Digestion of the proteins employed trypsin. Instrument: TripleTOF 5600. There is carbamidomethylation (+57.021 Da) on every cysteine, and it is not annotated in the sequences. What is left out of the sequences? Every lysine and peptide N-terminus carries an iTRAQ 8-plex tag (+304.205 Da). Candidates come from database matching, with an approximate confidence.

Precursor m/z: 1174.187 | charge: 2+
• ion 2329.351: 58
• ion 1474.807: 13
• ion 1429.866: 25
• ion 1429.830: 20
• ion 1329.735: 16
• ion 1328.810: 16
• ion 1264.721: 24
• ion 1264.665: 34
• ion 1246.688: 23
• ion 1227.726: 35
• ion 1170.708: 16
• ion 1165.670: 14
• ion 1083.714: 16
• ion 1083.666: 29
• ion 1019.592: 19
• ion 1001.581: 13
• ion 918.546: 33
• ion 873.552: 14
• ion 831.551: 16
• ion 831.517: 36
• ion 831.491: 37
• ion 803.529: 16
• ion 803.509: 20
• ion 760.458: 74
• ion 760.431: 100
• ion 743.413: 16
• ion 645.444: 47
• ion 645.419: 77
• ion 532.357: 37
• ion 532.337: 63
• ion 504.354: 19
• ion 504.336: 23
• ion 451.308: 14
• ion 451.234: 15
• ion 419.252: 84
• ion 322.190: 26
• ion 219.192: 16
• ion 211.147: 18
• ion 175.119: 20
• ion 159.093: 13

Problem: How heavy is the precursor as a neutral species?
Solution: In daltons, 2346.359, from (m/z − 1.00728) × 2.

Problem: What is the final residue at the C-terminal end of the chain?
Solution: That is arginine (R).

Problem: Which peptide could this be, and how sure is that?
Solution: NLLWSTTGSPLIPLVEFR (firm)

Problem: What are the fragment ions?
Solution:
760.431  y(6)
419.252  b(1)
645.419  b(3)
532.337  b(2)
831.491  b(4)
1227.726  y(11)
1264.665  b(9)
918.546  b(5)
1083.666  y(9)
322.190  y(2)
504.336  a(2)
1246.688  b(9)-H2O
1429.830  y(13)
175.119  y(1)
803.509  a(4)
1019.592  b(6)
743.413  y(6)-NH3
1170.708  y(10)
451.234  y(3)
1165.670  parent-NH3++
1474.807  b(11)
1001.581  b(6)-H2O
159.093  Imm-W

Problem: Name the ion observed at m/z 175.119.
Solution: The ion y(1) accounts for m/z 175.119: the last residue (R), charge 1+.

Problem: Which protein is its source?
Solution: UspA domain-containing protein (Ahy_B03g068313, A0A445A9G8), residues 50 to 67.

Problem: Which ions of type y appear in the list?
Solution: y1, y2, y3, y6, y9, y10, y11 and y13.